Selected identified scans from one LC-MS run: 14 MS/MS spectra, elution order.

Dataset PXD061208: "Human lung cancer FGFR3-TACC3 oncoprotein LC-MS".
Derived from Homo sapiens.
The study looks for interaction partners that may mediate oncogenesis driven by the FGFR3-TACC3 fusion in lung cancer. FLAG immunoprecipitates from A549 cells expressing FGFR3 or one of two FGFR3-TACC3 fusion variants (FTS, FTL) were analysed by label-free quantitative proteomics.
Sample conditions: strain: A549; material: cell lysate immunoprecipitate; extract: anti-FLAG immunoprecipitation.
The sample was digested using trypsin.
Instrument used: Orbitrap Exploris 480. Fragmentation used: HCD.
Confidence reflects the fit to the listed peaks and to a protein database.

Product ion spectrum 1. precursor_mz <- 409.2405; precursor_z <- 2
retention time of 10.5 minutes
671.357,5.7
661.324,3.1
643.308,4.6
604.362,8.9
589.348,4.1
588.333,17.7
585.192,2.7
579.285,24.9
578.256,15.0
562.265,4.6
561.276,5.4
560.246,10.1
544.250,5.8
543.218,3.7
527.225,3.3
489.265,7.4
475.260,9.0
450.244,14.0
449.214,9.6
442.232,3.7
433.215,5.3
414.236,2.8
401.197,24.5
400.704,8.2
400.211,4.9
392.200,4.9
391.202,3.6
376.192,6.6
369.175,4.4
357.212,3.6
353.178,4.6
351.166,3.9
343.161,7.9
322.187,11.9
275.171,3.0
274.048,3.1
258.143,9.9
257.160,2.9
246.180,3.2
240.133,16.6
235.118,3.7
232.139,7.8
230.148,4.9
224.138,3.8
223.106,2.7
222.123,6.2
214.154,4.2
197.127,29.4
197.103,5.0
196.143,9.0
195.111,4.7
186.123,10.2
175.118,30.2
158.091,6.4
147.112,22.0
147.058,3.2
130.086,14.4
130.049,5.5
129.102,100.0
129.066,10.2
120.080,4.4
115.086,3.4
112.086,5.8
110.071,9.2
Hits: {"TKVGDAVK": "90%"}
Interpreted peaks: 129.102 = y1-H2O; 147.112 = y1; 588.333 = y6; 130.086 = y1-NH3; 489.265 = y5; 230.148 = b2; 246.180 = y2; 414.236 = y4-H2O

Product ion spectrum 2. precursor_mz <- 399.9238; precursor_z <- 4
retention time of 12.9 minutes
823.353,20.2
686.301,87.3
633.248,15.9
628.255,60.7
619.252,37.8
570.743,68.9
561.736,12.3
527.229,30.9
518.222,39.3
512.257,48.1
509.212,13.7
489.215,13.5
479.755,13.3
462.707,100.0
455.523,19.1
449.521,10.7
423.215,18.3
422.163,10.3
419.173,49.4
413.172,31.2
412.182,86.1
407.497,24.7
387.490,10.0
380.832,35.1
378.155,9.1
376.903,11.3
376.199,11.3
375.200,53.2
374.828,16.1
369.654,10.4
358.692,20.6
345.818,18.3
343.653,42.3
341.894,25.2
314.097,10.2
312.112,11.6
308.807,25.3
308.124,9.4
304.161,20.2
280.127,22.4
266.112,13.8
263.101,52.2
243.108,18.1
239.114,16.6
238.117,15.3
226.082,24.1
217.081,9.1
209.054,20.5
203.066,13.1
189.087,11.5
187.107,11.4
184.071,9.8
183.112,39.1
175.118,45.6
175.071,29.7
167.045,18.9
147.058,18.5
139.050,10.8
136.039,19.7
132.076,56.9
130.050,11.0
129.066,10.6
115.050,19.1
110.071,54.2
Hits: {"NQVDSETHC[+71.0371]HAER": "90%"}
Interpreted peaks: 462.707 = y7^2; 686.301 = y5; 412.182 = y6^2; 570.743 = y9^2; 628.255 = y10^2; 110.071 = imm H; 375.200 = y3; 419.173 = y10^3; 512.257 = y4; 175.118 = y1; 343.653 = y5^2; 518.222 = y8-H2O^2; 619.252 = y10-H2O^2; 380.832 = y9^3; 527.229 = y8^2; 175.071 = int DS-CO; 308.807 = y7^3; 226.082 = b2-NH3; 823.353 = y6; 304.161 = y2; 243.108 = b2; 239.114 = int TH; 203.066 = int DS; 561.736 = y9-H2O^2; 312.112 = int HC[+71.0371]; 189.087 = int SE-CO; 217.081 = int SE

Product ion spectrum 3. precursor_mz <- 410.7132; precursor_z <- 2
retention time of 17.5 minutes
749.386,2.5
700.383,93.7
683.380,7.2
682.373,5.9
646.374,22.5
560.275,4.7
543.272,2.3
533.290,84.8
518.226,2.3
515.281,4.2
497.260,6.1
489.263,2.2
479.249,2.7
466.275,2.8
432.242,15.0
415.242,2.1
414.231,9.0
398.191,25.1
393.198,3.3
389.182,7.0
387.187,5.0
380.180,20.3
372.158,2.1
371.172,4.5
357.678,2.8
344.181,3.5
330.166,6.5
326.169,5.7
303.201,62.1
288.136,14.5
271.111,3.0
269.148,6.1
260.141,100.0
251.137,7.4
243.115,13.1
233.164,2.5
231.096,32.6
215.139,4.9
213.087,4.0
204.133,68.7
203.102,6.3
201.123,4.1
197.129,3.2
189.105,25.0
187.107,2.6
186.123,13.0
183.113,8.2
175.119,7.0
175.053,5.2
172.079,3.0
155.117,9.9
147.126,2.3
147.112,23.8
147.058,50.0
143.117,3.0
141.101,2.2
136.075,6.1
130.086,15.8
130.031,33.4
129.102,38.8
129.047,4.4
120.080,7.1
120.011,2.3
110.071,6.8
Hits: {"C[+71.0371]LTEVGK": "90%"}
Interpreted peaks: 260.141 = a2; 533.290 = y5; 204.133 = y2; 303.201 = y3; 147.058 = a1; 129.102 = y1-H2O; 231.096 = int TE; 147.112 = y1; 646.374 = y6; 130.086 = y1-NH3; 432.242 = y4; 288.136 = b2; 186.123 = y2-H2O; 414.231 = y4-H2O; 389.182 = b3; 330.166 = int TEV; 203.102 = int TE-CO; 326.169 = int LTE-H2O; 387.187 = int TEVG; 215.139 = int LT; 371.172 = b3-H2O; 515.281 = y5-H2O; 213.087 = int TE-H2O; 344.181 = int LTE; 197.129 = int LT-H2O; 187.107 = y2-NH3; 518.226 = b4

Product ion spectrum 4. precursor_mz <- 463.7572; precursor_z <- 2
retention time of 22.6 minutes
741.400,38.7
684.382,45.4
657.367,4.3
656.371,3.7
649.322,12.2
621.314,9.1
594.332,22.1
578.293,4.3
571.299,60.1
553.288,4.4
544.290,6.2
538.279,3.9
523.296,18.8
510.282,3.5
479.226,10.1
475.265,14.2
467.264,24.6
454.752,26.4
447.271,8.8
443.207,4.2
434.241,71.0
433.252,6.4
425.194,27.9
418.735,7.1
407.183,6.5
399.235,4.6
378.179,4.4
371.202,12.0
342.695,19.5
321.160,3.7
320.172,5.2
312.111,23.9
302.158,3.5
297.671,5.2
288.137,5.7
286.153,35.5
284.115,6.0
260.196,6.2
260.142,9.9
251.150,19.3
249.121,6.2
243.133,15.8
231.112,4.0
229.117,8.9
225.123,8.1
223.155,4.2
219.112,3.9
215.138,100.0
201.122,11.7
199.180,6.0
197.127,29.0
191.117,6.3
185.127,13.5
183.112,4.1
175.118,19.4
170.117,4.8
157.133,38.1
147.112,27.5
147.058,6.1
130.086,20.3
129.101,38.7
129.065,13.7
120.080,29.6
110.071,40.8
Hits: {"EILHC[+71.0371]LK": "90%"}
Interpreted peaks: 215.138 = a2; 434.241 = y3; 571.299 = y4; 684.382 = y5; 110.071 = imm H; 129.101 = y1-H2O; 286.153 = y4^2; 425.194 = int LHC[+71.0371]; 147.112 = y1; 454.752 = parent-H2O^2; 312.111 = int HC[+71.0371]; 130.086 = y1-NH3; 342.695 = y5^2; 251.150 = int LH; 243.133 = b2; 475.265 = b4-H2O; 260.142 = int C[+71.0371]L-CO; 225.123 = b2-H2O; 260.196 = y2; 284.115 = int HC[+71.0371]-CO; 288.137 = int C[+71.0371]L; 399.235 = y6^2; 553.288 = y4-H2O; 223.155 = int LH-CO; 538.279 = int ILHC[+71.0371]

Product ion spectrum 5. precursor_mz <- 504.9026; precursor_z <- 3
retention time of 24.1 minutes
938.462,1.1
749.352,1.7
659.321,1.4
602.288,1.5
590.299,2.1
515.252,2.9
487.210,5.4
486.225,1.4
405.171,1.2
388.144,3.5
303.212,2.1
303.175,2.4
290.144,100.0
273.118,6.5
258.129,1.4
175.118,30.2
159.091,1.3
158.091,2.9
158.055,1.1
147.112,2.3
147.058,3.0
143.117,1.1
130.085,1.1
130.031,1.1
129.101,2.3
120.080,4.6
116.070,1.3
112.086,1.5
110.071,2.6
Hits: {"HPVNAAC[+71.0371]FSPDGAR": "90%"}
Interpreted peaks: 175.118 = y1; 120.080 = imm F; 515.252 = y5; 158.091 = y1-NH3; 110.071 = imm H; 303.175 = y3; 590.299 = b6; 749.352 = y7; 602.288 = y6; 112.086 = imm R-NH3; 258.129 = y5^2

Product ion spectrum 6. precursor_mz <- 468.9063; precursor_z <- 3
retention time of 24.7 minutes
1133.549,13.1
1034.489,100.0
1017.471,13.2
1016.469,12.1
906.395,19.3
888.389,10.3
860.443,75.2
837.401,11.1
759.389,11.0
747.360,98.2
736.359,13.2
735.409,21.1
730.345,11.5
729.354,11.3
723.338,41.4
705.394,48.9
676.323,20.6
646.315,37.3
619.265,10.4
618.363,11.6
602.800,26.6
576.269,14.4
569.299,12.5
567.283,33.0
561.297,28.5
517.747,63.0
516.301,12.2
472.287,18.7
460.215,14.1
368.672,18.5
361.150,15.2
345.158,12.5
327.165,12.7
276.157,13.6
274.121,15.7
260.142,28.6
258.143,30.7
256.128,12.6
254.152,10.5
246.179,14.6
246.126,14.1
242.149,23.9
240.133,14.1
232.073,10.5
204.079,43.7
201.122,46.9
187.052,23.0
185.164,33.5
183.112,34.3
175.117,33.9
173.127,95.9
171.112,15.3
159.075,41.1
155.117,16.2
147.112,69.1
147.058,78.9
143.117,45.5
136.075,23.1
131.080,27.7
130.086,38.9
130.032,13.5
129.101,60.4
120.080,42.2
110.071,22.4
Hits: {"LSAVC[+71.0371]IADREEK": "90%"}
Interpreted peaks: 1034.489 = y8; 747.360 = y6; 173.127 = a2; 860.443 = y7; 147.112 = y1; 517.747 = y8^2; 129.101 = y1-H2O; 201.122 = b2; 143.117 = int AV-CO; 159.075 = int SA; 130.086 = y1-NH3; 646.315 = y11^2; 183.112 = b2-H2O; 567.283 = y9^2; 258.143 = y2-H2O; 561.297 = y4; 131.080 = int SA-CO; 602.800 = y10^2; 676.323 = y5; 274.121 = int VC[+71.0371]; 171.112 = int AV; 246.126 = int VC[+71.0371]-CO; 276.157 = y2; 1017.471 = y8-NH3; 1133.549 = y9; 345.158 = int AVC[+71.0371]; 1016.469 = y8-H2O; 729.354 = y6-H2O; 254.152 = b3-H2O

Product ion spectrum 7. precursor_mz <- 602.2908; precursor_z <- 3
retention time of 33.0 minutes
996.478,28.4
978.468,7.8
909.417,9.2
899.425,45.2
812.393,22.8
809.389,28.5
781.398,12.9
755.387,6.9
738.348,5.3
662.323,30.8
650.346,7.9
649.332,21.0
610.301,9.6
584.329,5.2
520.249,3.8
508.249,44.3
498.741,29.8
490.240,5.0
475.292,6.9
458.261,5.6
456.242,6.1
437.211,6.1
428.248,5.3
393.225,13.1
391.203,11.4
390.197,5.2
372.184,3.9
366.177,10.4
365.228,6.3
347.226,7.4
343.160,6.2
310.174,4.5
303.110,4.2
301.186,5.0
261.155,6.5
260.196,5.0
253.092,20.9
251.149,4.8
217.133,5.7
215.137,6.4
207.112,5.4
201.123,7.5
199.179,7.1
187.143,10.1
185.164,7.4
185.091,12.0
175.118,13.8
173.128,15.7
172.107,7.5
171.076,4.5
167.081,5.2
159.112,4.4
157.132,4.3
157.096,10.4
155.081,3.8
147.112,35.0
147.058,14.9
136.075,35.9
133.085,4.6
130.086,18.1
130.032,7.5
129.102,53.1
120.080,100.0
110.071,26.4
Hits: {"AALHDPGFPSYC[+71.0371]QSLK": "90%"}
Interpreted peaks: 120.080 = imm F; 129.102 = y1-H2O; 899.425 = y7; 508.249 = b5; 136.075 = imm Y; 147.112 = y1; 662.323 = b7; 498.741 = y8^2; 809.389 = b8; 996.478 = y8; 110.071 = imm H; 812.393 = y6; 649.332 = y5; 253.092 = int HD; 130.086 = y1-NH3; 173.128 = int SL-CO; 393.225 = b4; 781.398 = a8; 185.091 = int PS; 157.096 = int PS-CO; 366.177 = int LHD; 978.468 = y8-H2O; 201.123 = int SL; 347.226 = y3; 365.228 = a4; 437.211 = int ALHD; 458.261 = y4-NH3; 167.081 = int PS-H2O; 490.240 = b5-H2O; 260.196 = y2; 251.149 = int LH; 303.110 = int C[+71.0371]Q; 155.081 = int PG

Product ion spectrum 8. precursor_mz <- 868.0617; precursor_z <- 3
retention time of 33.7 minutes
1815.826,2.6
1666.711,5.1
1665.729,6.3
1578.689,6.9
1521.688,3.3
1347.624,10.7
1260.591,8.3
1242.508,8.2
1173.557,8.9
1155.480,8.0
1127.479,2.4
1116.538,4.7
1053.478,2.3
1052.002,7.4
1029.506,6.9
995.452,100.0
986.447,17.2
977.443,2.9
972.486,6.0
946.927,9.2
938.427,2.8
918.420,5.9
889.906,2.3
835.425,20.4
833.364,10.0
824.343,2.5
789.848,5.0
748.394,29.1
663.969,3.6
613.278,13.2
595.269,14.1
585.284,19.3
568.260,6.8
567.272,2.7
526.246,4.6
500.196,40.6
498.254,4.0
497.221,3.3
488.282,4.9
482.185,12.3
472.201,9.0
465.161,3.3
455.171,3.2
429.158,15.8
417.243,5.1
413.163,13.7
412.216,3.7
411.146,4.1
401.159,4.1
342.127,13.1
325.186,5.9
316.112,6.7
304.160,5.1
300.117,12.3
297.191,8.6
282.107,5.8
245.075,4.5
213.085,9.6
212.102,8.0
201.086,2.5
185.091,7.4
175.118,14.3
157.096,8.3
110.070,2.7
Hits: {"SPDEALPGGLSGC[+71.0371]SSGSGHSPYALER": "90%"}
Interpreted peaks: 995.452 = y20^2; 500.196 = b5; 748.394 = y6; 835.425 = y7; 585.284 = a6; 986.447 = y20-H2O^2; 429.158 = b4; 175.118 = y1; 595.269 = b6-H2O; 413.163 = int PDEA; 613.278 = b6; 342.127 = int PDE; 300.117 = b3; 482.185 = b5-H2O; 1347.624 = y13; 833.364 = y16^2; 213.085 = int PD; 946.927 = y19^2; 472.201 = a5; 1173.557 = y11; 157.096 = a2; 1260.591 = y12; 212.102 = int PGG; 1052.002 = y21^2; 185.091 = b2; 1029.506 = y9; 1578.689 = y15; 316.112 = int DEA; 1665.729 = y16; 972.486 = y8; 918.420 = y18^2; 325.186 = int LPGG; 282.107 = b3-H2O; 417.243 = y3; 304.160 = y2; 789.848 = y15^2; 488.282 = y4; 1116.538 = y10; 526.246 = int PDEAL; 245.075 = int DE; 411.146 = b4-H2O; 412.216 = int PGGLS; 110.070 = imm H; 201.086 = int EA; 889.906 = y17^2

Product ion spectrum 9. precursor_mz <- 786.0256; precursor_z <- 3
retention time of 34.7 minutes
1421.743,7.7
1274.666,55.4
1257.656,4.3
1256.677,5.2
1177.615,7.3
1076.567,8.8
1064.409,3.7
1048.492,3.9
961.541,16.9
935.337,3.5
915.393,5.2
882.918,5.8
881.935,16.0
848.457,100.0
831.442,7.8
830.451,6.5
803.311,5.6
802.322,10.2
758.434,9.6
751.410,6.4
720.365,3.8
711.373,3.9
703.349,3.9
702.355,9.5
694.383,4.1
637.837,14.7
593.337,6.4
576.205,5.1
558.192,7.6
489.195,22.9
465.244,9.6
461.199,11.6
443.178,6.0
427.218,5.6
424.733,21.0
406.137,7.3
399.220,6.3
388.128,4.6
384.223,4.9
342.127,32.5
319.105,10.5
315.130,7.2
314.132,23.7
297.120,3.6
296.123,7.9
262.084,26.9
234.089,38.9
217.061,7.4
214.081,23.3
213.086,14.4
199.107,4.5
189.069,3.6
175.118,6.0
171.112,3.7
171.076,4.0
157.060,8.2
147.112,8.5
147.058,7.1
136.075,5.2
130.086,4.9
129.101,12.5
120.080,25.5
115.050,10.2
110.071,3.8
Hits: {"SC[+71.0371]GSSTPDEFPTDIPGTKGNFK": "90%"}
Interpreted peaks: 848.457 = y8; 1274.666 = y12; 234.089 = a2; 342.127 = int PDE; 262.084 = b2; 120.080 = imm F; 314.132 = int TPD; 489.195 = int PDEF; 424.733 = y8^2; 961.541 = y9; 881.935 = y16^2; 637.837 = y12^2; 213.086 = int PD; 129.101 = y1-H2O; 461.199 = int FPTD; 319.105 = b3; 465.244 = y4; 1076.567 = y10; 147.112 = y1; 296.123 = int TPD-H2O; 1421.743 = y13; 406.137 = b4; 1177.615 = y11; 830.451 = y8-H2O; 751.410 = y7; 593.337 = y5; 427.218 = int PTDI; 576.205 = b6-H2O; 130.086 = y1-NH3; 384.223 = int PGTK; 388.128 = b4-H2O; 199.107 = int TP; 694.383 = y6; 711.373 = y13^2; 171.112 = int TP-CO; 935.337 = b9

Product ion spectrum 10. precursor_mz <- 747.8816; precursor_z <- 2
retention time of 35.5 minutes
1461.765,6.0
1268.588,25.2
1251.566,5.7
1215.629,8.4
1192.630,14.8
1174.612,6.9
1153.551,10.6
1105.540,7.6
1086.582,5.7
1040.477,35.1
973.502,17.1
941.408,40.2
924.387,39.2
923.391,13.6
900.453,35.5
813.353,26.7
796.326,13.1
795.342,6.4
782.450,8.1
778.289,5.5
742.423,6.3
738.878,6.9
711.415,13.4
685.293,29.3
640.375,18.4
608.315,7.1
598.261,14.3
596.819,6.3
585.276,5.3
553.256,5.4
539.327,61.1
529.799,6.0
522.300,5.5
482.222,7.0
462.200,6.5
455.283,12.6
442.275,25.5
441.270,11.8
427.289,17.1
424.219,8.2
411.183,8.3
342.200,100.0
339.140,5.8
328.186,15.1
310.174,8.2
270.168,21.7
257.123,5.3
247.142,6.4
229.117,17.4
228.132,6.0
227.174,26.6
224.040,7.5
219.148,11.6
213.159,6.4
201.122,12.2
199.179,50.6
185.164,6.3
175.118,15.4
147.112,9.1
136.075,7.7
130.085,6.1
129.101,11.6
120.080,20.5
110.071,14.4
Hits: {"LLDLVQQSC[+71.0371]NYK": "90%"}
Interpreted peaks: 342.200 = b3; 199.179 = a2; 941.408 = y7; 924.387 = y7-NH3; 1040.477 = y8; 685.293 = y5; 813.353 = y6; 227.174 = b2; 1268.588 = y10; 229.117 = int LD; 427.289 = a4; 328.186 = int DLV; 598.261 = y4; 923.391 = y7-H2O; 796.326 = y6-NH3; 455.283 = b4; 201.122 = int LD-CO; 441.270 = int LDLV; 129.101 = y1-H2O; 1153.551 = y9; 147.112 = y1; 310.174 = y2; 424.219 = y3; 136.075 = imm Y; 738.878 = parent-H2O^2; 462.200 = y7-H2O^2; 213.159 = int LV; 795.342 = y6-H2O; 185.164 = int LV-CO; 130.085 = y1-NH3; 228.132 = int VQ; 1251.566 = y10-NH3; 257.123 = int QQ

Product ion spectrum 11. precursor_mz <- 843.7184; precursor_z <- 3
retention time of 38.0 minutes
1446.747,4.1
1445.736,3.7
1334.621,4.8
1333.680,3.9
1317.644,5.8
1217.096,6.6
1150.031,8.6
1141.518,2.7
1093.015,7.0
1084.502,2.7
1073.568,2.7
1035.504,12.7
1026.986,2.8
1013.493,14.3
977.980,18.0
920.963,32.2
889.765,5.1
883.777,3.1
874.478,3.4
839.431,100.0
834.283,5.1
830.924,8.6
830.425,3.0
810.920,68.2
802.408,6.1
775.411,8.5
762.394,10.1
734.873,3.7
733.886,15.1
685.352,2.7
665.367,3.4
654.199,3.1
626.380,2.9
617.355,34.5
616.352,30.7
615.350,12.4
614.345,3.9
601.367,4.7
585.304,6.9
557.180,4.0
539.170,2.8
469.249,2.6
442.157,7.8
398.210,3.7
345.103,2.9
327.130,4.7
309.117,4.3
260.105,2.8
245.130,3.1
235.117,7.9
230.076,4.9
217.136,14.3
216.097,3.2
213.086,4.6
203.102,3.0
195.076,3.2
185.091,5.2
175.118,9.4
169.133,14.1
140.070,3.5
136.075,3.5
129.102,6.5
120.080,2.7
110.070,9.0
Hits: {"ETNDDNYGPGPSLRPPNVAC[+71.0371]WR": "90%"}
Interpreted peaks: 839.431 = y15^2; 810.920 = y14^2; 920.963 = y16^2; 977.980 = y17^2; 733.886 = y12^2; 1013.493 = y8; 1035.504 = y18^2; 762.394 = y13^2; 175.118 = y1; 830.924 = y15-NH3^2; 1150.031 = y20^2; 442.157 = b4-H2O; 1093.015 = y19^2; 585.304 = y9^2; 802.408 = y14-NH3^2; 185.091 = int PS; 834.283 = b7-H2O; 230.076 = int ND; 327.130 = b3-H2O; 213.086 = b2-H2O; 557.180 = b5-H2O; 136.075 = imm Y; 216.097 = int TN; 830.425 = y15-H2O^2; 203.102 = a2; 345.103 = int NDD; 1026.986 = y18-NH3^2; 685.352 = y11^2; 1141.518 = y20-NH3^2; 1084.502 = y19-NH3^2

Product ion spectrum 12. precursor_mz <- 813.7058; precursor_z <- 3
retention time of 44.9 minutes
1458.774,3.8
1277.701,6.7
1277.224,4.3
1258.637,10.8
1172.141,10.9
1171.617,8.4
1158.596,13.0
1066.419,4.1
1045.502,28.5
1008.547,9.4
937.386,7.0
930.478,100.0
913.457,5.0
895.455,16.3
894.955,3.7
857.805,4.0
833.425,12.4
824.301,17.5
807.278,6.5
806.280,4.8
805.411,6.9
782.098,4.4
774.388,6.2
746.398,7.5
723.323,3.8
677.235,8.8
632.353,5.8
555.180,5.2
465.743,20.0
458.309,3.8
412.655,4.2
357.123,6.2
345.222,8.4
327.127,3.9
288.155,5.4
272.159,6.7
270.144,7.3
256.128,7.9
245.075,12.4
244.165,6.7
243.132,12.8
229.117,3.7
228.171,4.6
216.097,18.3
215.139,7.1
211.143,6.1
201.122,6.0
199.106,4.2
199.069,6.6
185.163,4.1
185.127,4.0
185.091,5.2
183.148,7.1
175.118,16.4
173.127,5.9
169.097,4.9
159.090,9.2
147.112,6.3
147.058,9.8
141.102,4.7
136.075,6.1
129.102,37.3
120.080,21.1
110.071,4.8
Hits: {"QAC[+71.0371]C[+71.0371]EFLESQLDPSNC[+71.0371]LGIR": "90%"}
Interpreted peaks: 930.478 = y8; 1045.502 = y9; 120.080 = imm F; 465.743 = y8^2; 216.097 = int SQ; 824.301 = b6; 175.118 = y1; 1158.596 = y10; 243.132 = int LE; 833.425 = y7; 677.235 = b5; 345.222 = y3; 746.398 = y6; 215.139 = int LE-CO; 937.386 = b7; 807.278 = b6-NH3; 357.123 = b3-NH3; 201.122 = int LD-CO; 632.353 = y5; 185.091 = int PS; 913.457 = y8-NH3; 1066.419 = b8; 458.309 = y4; 229.117 = int LD

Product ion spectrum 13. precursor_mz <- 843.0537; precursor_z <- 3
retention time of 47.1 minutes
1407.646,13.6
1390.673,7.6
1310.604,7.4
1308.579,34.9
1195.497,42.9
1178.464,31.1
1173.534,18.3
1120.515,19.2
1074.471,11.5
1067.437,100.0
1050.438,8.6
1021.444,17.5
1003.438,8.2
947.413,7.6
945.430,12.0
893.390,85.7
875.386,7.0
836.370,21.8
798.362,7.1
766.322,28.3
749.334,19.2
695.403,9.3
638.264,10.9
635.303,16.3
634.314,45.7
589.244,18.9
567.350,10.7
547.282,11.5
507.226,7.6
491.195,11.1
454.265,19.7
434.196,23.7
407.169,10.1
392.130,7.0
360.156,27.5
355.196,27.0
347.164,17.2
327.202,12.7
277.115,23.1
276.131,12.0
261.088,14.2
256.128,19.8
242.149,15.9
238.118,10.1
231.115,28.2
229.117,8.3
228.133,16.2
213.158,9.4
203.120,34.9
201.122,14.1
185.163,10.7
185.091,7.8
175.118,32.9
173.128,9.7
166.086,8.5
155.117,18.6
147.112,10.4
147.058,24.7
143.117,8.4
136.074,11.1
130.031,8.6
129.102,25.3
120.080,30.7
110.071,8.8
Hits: {"VMEMFQPSAVVLQC[+71.0371]GSDSLSGDR": "90%"}
Interpreted peaks: 1067.437 = y10; 893.390 = y9; 634.314 = y6; 1195.497 = y11; 1308.579 = y12; 203.120 = a2; 175.118 = y1; 1178.464 = y11-NH3; 120.080 = imm F; 766.322 = b6; 231.115 = b2; 360.156 = b3; 355.196 = int PSAV; 434.196 = y4; 836.370 = y8; 256.128 = int PSA; 454.265 = int PSAVV; 1120.515 = b10; 749.334 = y7; 589.244 = y11-H2O^2; 1021.444 = b9; 347.164 = y3; 242.149 = int LQ; 261.088 = int ME; 201.122 = int SL; 1407.646 = y13; 276.131 = int FQ; 547.282 = y5; 491.195 = b4; 638.264 = b5; 567.350 = int PSAVVL; 185.163 = int VL-CO; 407.169 = int MFQ; 238.118 = int PSA-H2O; 173.128 = int SL-CO; 213.158 = int VL; 1003.438 = b9-H2O; 185.091 = int PS; 392.130 = int MEM; 875.386 = y9-H2O

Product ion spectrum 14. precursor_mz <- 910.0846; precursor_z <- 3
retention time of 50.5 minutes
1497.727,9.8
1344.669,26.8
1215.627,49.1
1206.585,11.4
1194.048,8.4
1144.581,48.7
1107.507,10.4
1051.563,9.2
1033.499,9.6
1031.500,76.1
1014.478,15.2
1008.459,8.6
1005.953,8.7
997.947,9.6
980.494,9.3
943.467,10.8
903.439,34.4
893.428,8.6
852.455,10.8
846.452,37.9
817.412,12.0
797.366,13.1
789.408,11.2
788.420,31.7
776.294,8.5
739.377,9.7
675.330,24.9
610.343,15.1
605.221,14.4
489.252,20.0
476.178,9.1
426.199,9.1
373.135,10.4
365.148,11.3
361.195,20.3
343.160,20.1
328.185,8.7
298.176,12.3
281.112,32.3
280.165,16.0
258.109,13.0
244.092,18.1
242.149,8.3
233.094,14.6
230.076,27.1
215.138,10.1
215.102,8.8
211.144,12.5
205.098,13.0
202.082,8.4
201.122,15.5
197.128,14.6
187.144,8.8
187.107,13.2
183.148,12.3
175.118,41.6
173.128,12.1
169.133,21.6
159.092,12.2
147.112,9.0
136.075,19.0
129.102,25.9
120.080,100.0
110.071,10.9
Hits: {"NDITAWQEC[+71.0371]VNNSMAQLEHQAVR": "90%"}
Interpreted peaks: 175.118 = y1; 230.076 = b2; 361.195 = y6-H2O^2; 343.160 = b3; 1014.478 = y17^2; 610.343 = y5; 159.092 = imm W; 110.071 = imm H; 852.455 = y7; 1107.507 = y18^2; 1497.727 = y13; 739.377 = y6; 1051.563 = y9; 426.199 = b4-H2O; 1005.953 = y17-NH3^2; 202.082 = a2
Likely interfering peptide: MTDQEAIQDLWQWR (2+, m/z 910.42): 233.094 = b2; 476.178 = b4; 489.252 = y3; 605.221 = b5; 675.330 = y4; 788.420 = y5; 903.439 = y6; 1031.500 = y7; 1144.581 = y8; 1215.627 = y9; 1344.669 = y10